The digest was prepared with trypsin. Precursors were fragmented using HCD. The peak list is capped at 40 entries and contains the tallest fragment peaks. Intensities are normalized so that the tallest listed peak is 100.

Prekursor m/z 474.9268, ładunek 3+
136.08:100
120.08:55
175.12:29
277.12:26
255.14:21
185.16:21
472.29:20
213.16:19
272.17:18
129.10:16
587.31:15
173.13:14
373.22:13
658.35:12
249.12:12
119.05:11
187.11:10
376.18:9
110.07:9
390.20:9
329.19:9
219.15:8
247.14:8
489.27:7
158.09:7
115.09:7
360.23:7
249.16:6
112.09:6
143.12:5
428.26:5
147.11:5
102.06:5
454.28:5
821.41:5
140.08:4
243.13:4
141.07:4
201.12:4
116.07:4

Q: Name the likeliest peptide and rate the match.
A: {"IVFELYADVTPR": "99%"}

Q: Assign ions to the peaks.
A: 175.12 y_1 | 272.17 y_2 | 373.22 y_3 | 472.29 y_4 | 587.31 y_5 | 658.35 y_6 | 821.41 y_7 | 213.16 b_2 | 360.23 b_3 | 489.27 b_4 | 158.09 y_1-NH3 | 255.14 y_2-NH3 | 454.28 y_4-H2O | 185.16 a_2 | 173.13 int(VT-CO) | 201.12 int(VT) | 219.15 int(VF-CO) | 243.13 int(EL) | 247.14 int(VF) | 249.12 int(FE-CO) | 277.12 int(FE) | 376.18 int(VFE) | 390.20 int(FEL) | 102.06 immonium E | 112.09 immonium R-NH3 | 120.08 immonium F | 136.08 immonium Y

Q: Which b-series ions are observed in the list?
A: b2, b3 and b4.